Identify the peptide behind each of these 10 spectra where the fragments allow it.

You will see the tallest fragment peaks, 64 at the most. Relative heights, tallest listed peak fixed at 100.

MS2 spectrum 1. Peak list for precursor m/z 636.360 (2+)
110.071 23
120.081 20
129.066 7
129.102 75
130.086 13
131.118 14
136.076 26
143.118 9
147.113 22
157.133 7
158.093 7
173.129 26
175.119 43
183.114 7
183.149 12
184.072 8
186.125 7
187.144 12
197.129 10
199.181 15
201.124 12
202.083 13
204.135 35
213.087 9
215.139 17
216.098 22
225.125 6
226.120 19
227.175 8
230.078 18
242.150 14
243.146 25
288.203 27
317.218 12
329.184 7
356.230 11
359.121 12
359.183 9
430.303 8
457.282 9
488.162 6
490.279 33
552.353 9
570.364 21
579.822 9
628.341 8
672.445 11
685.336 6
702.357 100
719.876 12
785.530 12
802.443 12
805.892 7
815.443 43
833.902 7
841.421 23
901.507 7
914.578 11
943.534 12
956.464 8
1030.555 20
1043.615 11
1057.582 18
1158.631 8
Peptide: LTNKLPDLW[+15.9949]R 0.75
Measured neutral mass: 1270.705 Da
Fragment matches: y1-NH3 (158.093), y1 (175.119), a2 (187.144), b2-H2O (197.129), b2 (215.139), b3 (329.184), int NKL (356.230), y2-H2O (359.183), b4 (457.282), y3 (490.279), b5-H2O (552.353), b5 (570.364), y9²⁺ (579.822), y5-NH3 (685.336), y5 (702.357), y6 (815.443), y7 (943.534), y8 (1057.582), y9 (1158.631)

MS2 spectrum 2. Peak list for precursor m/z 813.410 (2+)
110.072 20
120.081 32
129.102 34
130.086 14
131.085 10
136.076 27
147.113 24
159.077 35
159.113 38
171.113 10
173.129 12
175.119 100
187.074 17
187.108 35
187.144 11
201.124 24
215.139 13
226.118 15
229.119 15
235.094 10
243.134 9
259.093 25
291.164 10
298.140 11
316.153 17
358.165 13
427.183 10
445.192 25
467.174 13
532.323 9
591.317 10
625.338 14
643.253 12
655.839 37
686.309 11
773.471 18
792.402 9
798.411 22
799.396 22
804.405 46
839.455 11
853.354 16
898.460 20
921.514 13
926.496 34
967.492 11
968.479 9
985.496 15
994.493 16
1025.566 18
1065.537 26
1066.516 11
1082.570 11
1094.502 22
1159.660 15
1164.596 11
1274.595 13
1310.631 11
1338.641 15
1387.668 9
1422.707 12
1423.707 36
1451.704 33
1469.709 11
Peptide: SVEEVASEIQPFLR + a sodium ion in place of a proton (+21.982 Da) (site open) 0.90
Measured neutral mass: 1624.805 Da
Fragment matches: imm F (120.081), int AS (159.077), a2 (159.113), int VA (171.113), y1 (175.119), b2 (187.108), int VE-CO (201.124), int QP (226.118), int VE (229.119), int EE (259.093), b3-H2O (298.140), b3 (316.153), b4-H2O (427.183), b4 (445.192), y4 (532.323), y10²⁺ (591.317), y11²⁺ (655.839), y6 (773.471), parent-H2O²⁺ (804.405), b8 (853.354), y8-NH3 (994.493), y9-NH3 (1065.537), y9 (1082.570), b10 (1094.502), y10-NH3 (1164.596), a12 (1310.631), b12 (1338.641), y12-NH3 (1422.707), a13 (1423.707), b13 (1451.704)

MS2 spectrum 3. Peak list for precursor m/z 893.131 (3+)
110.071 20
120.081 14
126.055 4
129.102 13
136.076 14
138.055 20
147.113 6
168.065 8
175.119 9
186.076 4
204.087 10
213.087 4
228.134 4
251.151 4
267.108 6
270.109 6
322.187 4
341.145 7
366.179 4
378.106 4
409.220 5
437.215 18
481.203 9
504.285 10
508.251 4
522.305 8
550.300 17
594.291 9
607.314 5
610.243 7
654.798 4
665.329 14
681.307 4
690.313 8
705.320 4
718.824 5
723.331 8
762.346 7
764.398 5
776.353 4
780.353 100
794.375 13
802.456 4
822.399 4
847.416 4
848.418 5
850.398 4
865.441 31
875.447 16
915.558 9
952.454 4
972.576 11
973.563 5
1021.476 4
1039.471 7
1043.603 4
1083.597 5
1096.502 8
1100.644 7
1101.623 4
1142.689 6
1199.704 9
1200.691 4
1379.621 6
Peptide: ALHEGVGSGSGSPDGAVVQGLVEK[+57.0215]LEK 0.65
Measured neutral mass: 2676.371 Da
Fragment matches: imm H (110.071), y1-H2O (129.102), y1 (147.113), int GAV (228.134), int PDG (270.109), b3 (322.187), int PDGA (341.145), int LHEG (437.215), b5 (508.251), b6 (607.314), b15²⁺ (654.798), b16-H2O²⁺ (681.307), b16²⁺ (690.313), y6 (802.456), y7 (915.558), b11 (952.454), y8 (972.576), b12-H2O (1021.476), b12 (1039.471), y9-NH3 (1083.597), y9 (1100.644), y10 (1199.704), b16 (1379.621)

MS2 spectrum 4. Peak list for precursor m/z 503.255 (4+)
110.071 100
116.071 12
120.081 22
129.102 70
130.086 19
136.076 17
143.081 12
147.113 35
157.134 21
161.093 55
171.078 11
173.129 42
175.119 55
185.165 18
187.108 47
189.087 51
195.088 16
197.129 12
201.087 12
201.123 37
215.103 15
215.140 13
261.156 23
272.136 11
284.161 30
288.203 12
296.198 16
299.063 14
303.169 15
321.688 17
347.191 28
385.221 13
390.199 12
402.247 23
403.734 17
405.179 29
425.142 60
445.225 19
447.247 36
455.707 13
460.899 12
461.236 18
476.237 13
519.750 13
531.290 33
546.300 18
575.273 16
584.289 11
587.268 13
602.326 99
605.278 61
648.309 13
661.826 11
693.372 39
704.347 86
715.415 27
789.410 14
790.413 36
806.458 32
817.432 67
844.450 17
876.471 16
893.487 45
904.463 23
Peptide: HGDDLRN[+0.9840]TKQEIAEINR 0.95
Theoretical neutral mass: 2008.9926 Da
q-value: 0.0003
Measured neutral mass: 2008.991 Da
Residues whose order the peaks leave open: H1-G2, L5-N7, I15-N16
Fragment matches: imm H (110.071), y1 (175.119), b2 (195.088), y2-NH3 (272.136), y3-NH3 (385.221), y3 (402.247), b7²⁺ (405.179), b4 (425.142), b8²⁺ (455.707), b9²⁺ (519.750), y4 (531.290), b10-NH3²⁺ (575.273), y5 (602.326), b11²⁺ (648.309), y6 (715.415), y7 (844.450)

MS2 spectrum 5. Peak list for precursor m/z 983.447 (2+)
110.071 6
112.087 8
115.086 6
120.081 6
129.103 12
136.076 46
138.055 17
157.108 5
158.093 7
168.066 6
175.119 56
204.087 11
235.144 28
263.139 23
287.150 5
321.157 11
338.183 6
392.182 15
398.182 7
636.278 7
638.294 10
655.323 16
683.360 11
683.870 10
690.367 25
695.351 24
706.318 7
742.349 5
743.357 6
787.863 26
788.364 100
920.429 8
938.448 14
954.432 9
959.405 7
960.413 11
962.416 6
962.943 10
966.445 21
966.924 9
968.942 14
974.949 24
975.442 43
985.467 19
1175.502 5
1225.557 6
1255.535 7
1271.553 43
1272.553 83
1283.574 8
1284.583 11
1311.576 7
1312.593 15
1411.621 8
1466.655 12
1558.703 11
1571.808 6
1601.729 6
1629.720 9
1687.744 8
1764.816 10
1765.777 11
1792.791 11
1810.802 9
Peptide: YVEFRPSQGC[+57.0215]SPGYYR 0.99
Theoretical neutral mass: 1964.8839 Da
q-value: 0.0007
Measured neutral mass: 1964.879 Da
Residues whose order the peaks leave open: Y1-V2, F4-R5, P6-Q8, G9-C10, P12-Y14
Fragment matches: imm R-NH3 (112.087), imm F (120.081), imm Y (136.076), y1-H2O (157.108), y1-NH3 (158.093), y1 (175.119), a2 (235.144), b2 (263.139), y2-NH3 (321.157), y2 (338.183), b3 (392.182), y11²⁺ (636.278), y5-NH3 (638.294), y5 (655.323), b5 (695.351), y6 (742.349), y13²⁺ (787.863), y8 (959.405), y11 (1271.553), b11 (1311.576)

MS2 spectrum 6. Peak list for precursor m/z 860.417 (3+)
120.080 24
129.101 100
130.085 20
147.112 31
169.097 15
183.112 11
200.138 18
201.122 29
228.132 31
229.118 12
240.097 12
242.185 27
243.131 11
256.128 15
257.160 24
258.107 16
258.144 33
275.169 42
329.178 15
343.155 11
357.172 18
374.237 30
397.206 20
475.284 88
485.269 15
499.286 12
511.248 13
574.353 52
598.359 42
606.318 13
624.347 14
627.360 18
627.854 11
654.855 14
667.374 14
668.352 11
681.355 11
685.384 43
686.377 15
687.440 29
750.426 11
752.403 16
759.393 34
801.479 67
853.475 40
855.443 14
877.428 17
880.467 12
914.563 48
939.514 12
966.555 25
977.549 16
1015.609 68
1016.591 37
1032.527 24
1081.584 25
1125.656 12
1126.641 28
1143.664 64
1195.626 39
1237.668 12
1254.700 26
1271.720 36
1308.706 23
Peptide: KFVHLLDQSDQ[+0.9840]DFQEELDLMK 0.15; alternatively KFVHLLDQSDQDFQ[+0.9840]EELDLMK 0.15; alternatively KFVHLLDQ[+0.9840]SDQDFQEELDLMK 0.10; alternatively KFVHLLDQSDQDFQEELDLMK picked at isotope +1 0.05
Measured neutral mass: 2578.229 Da
Fragment matches, assuming the first: imm F (120.080), y1-H2O (129.101), y1-NH3 (130.085), y1 (147.112), y7 (877.428)

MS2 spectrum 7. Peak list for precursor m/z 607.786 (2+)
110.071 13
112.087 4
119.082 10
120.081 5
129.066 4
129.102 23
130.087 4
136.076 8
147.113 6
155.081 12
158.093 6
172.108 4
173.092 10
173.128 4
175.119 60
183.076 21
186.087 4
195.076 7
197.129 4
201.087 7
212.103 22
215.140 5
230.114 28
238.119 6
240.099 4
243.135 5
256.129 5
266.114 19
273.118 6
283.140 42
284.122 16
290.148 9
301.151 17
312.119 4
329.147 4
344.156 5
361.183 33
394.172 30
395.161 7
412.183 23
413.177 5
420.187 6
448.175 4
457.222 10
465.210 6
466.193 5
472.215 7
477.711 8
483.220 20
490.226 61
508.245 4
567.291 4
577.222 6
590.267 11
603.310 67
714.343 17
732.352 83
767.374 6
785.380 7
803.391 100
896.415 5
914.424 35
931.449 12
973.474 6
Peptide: EAT[-18.0106]QAEIEADR 0.85
Theoretical neutral mass: 1213.5575 Da
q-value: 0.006
Measured neutral mass: 1213.557 Da
Residues whose order the peaks leave open: E1-A2
Fragment matches: imm R-NH3 (112.087), int AT[-18.0106] (155.081), y1-NH3 (158.093), a2 (173.092), y1 (175.119), b2-H2O (183.076), b2 (201.087), int T[-18.0106]Q (212.103), int EI-CO (215.140), int EI (243.135), a3 (256.129), b3-H2O (266.114), y2-NH3 (273.118), int AT[-18.0106]Q (283.140), b3 (284.122), y2 (290.148), int QAE (329.147), y3-NH3 (344.156), y3 (361.183), b4-H2O (394.172), b4-NH3 (395.161), b4 (412.183), y8-H2O²⁺ (457.222), b5-H2O (465.210), b5-NH3 (466.193), y4-H2O (472.215), b5 (483.220), y4 (490.226), y5 (603.310), y6-H2O (714.343), y6 (732.352), y7-H2O (785.380), y7 (803.391), y8-NH3 (914.424), y8 (931.449)

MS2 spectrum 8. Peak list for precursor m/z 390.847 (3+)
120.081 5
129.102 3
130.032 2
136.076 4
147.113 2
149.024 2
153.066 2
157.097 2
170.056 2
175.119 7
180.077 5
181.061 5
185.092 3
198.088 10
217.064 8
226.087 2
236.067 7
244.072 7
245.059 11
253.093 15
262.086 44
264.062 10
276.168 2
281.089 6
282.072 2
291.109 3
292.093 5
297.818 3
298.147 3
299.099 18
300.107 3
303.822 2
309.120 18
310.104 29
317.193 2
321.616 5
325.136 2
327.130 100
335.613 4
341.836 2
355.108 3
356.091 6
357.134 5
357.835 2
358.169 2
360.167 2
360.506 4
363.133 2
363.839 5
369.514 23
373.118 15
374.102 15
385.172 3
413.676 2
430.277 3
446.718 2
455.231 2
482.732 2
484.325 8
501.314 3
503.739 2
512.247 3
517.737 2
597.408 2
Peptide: M[+15.9949]NEIQAIAAR plus a calcium ion in place of two protons (+37.947 Da), site not determined 0.90
Measured neutral mass: 1169.519 Da
Fragment matches: y1 (175.119), b2-CH4SO (198.088), b2-H2O (244.072), b2-NH3 (245.059), b2 (262.086), y8³⁺ (303.822), y3 (317.193), y9³⁺ (341.836), parent-CH4SO³⁺ (369.514), parent-NH3³⁺ (385.172), y4 (430.277), y8-NH3²⁺ (446.718), y8²⁺ (455.231), y5 (501.314), y9-NH3²⁺ (503.739), y9²⁺ (512.247)

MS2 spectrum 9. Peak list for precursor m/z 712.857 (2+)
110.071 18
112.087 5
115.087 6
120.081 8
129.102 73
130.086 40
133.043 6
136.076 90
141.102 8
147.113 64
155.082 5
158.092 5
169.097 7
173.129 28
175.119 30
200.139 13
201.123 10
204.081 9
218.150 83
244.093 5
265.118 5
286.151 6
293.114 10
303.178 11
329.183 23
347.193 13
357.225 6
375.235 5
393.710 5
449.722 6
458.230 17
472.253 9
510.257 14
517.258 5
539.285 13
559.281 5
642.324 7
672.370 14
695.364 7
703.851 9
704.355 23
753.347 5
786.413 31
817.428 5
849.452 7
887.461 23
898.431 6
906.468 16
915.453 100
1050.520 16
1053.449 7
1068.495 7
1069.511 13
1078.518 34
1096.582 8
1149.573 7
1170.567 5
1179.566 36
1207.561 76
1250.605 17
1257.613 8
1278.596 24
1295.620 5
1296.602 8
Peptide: SIRDSLNEYEAK 0.99
Theoretical neutral mass: 1423.6943 Da
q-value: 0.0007
Measured neutral mass: 1423.699 Da
Residues whose order the peaks leave open: S1-I2
Fragment matches: imm R-NH3 (112.087), y1-H2O (129.102), y1-NH3 (130.086), imm Y (136.076), y1 (147.113), a2 (173.129), y2-H2O (200.139), b2 (201.123), y2 (218.150), int NE (244.093), int EY-CO (265.118), int EY (293.114), y3-H2O (329.183), y3 (347.193), b3 (357.225), b7²⁺ (393.710), b8-NH3²⁺ (449.722), b8²⁺ (458.230), b4 (472.253), y4 (510.257), b5 (559.281), b6 (672.370), parent-H2O²⁺ (703.851), y6 (753.347), b7 (786.413), a8 (887.461), b8-NH3 (898.431), b8 (915.453), a9 (1050.520), y9 (1068.495), b9 (1078.518), a10 (1179.566), b10 (1207.561), a11 (1250.605), b11 (1278.596)

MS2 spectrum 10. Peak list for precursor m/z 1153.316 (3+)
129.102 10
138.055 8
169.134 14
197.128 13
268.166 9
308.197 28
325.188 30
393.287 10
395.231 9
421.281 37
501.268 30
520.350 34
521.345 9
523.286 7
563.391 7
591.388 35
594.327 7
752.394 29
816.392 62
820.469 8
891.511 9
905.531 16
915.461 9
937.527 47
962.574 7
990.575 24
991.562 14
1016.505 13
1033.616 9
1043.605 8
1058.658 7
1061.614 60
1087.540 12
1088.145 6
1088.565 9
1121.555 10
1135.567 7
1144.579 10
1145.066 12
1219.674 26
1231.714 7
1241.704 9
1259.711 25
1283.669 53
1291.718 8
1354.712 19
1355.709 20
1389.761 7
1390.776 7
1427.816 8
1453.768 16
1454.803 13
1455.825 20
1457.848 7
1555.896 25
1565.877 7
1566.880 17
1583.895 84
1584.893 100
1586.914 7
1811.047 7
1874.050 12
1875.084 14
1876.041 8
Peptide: EPVRAPAVAVAPTPVQPPIIVAPVATVPAM[+15.9949]PQEK picked at isotope +1 0.90
Theoretical neutral mass: 3455.9214 Da
Measured neutral mass: 3456.926 Da (M+1 peak)
Residues whose order the peaks leave open: E1-V8, P12-T13, P14-V15, P17-I20, P23-V24, P28-M30, P31-K34
Fragment matches: y1-H2O (129.102), int PV-CO (169.134), int PV (197.128), int PAV (268.166), int PPI (308.197), int PVQ (325.188), int PTPV (395.231), int PPII (421.281), y4 (501.268), int PPIIV (520.350), int PTPVQ (523.286), int PPIIVA (591.388), y7-CH4SO (752.394), y7 (816.392), b8 (820.469), b9 (891.511), y18-CH4SO²⁺ (905.531), y8 (915.461), y18²⁺ (937.527), a10 (962.574), b10 (990.575), y9 (1016.505), a11 (1033.616), b11-H2O (1043.605), b11 (1061.614), y10 (1087.540), y12-CH4SO (1219.674), a13 (1231.714), b13-H2O (1241.704), b13 (1259.711), y12 (1283.669), y13 (1354.712), y13 isotope (1355.709), y14 (1453.768), b15 (1455.825), a16 (1555.896), b16-H2O (1565.877), b16-H2O isotope (1566.880), b16 (1583.895), b16 isotope (1584.893), y18 (1874.050)

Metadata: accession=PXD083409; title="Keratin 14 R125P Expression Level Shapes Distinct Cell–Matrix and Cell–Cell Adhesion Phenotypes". Sampled organism(s): Homo sapiens. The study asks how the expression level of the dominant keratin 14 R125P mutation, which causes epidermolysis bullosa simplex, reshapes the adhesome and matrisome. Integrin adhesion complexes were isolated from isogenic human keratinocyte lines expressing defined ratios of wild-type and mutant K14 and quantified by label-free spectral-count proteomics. Cells grown 72 h, crosslinked with DTBP, lysed in RIPA, cell bodies washed off, adhesion complexes scraped, acetone-precipitated, in-gel trypsin digested; nanoLC-MS/MS (UltiMate 3000, Q Exactive HF, 60 min gradient), Mascot/Scaffold spectral counting. The digesting enzyme was trypsin. Instrument of acquisition: Q Exactive HF.